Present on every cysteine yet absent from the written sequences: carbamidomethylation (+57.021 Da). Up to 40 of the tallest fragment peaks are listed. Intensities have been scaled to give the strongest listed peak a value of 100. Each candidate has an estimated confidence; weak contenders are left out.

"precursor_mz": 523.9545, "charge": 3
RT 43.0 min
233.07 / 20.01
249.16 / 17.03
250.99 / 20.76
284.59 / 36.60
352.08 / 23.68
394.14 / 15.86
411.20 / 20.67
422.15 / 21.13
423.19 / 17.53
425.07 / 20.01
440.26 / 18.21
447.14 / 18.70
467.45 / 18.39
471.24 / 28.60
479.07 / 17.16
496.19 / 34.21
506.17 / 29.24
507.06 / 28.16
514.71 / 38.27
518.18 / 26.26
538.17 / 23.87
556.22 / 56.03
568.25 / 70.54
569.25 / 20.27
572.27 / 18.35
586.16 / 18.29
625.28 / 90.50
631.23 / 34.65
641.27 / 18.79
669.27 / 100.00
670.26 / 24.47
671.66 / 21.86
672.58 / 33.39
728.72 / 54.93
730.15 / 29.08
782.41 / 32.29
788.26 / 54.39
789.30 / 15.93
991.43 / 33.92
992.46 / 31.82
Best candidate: HLSSMILYGPPGIGK - 0.99
Modified residues: none
Chemical formula: C72H116N18O19S
Calculated monoisotopic mass: 1568.8385 Da
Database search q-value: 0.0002
Source protein: Replication-associated recombination protein A (rarA, O34528)
Organism: Bacillus subtilis
Neutral mass: 1568.842 Da
Peak assignments:
* 471.24 = y5
* 568.25 = y6
* 284.59 = y6^2
* 625.28 = y7
* 788.26 = y8
* 250.99 = b2
* 425.07 = b4
* 556.22 = b5
* 669.27 = b6
* 782.41 = b7
* 233.07 = b2-H2O
* 538.17 = b5-H2O
* 641.27 = a6
* 518.18 = precursor-H2O^3
* 569.25 = y6 M+1
* 670.26 = b6 M+1
* 789.30 = y8 M+1

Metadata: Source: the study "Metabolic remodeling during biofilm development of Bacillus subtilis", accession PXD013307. This one is from Bacillus subtilis subsp. subtilis NCIB 3610 = ATCC 6051 = DSM 10. Digestion was done with trypsin. Fragmentation was carried out by HCD. Fragments were measured at unit resolution, so match them within 0.5 m/z.